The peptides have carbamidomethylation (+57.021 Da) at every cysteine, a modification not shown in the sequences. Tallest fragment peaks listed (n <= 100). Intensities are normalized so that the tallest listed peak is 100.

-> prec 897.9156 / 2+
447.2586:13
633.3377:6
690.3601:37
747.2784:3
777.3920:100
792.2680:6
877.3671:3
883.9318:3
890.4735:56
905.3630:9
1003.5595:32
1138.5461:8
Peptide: M[Oxidation]ALSTEKLLDFSDT[Phospho]K (15%); else M[Oxidation]ALSTEKLLDFS[Phospho]DTK (10%)
The peaks do not settle the modification site.
Measured neutral mass: 1793.817 Da
What each peak is for the leading candidate: 792.2680 (y6); 905.3630 (y7); 777.3920 (b7); 890.4735 (b8); 1003.5595 (b9); 633.3377 (b11^2)

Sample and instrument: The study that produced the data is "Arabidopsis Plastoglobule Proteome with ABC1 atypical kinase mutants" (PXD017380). The sample originates from Arabidopsis thaliana. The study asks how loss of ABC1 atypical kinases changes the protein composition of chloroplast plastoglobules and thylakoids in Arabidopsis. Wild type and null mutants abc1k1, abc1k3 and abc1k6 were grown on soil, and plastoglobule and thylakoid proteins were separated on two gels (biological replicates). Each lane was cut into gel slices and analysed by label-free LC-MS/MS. Experimental condition: strain: Col-0; time: 2.5 weeks growth; medium: soil, 16 hour photoperiod. The proteins underwent trypsin digestion. The instrument was Q Exactive.